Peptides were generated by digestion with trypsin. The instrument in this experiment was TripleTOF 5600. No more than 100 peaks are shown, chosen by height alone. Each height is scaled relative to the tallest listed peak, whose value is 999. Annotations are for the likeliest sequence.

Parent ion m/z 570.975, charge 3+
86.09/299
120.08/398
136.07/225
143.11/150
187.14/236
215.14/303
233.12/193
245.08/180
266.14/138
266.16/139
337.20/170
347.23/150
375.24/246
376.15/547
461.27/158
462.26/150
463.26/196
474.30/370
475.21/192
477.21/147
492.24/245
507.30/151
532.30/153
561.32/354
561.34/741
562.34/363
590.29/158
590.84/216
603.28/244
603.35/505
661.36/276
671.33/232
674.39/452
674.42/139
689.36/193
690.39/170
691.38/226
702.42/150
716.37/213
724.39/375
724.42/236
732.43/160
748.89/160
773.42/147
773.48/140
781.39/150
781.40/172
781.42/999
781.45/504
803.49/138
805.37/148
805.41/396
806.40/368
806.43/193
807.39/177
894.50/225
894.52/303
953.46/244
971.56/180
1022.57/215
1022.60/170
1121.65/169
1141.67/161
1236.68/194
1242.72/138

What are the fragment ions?
ion	m/z
Y immonium	136.07
a2	187.14
b2	215.14
y3	375.24
int. PYD	376.15
y4	474.30
y10²⁺	561.32
y5	561.34
b5	590.29
int. PYDVQ	603.28
a6	661.36
b6-H2O	671.33
b6	689.36
int. PYDVQL	716.37
y6	724.39
y13²⁺	748.89
y7	781.42
y8	894.50
y9	1022.57
y10	1121.65
y11	1236.68

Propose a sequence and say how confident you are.
- ITPYDVQLGYSVLSR [0.99]

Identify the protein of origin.
Midasin (MDN1, Q9NU22), residues 2013 to 2027.

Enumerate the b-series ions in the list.
b2, b5 and b6.

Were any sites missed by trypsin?
There are none.

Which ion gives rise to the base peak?
m/z 781.42, ion y7, the last 7 residues (GYSVLSR), charge 1+.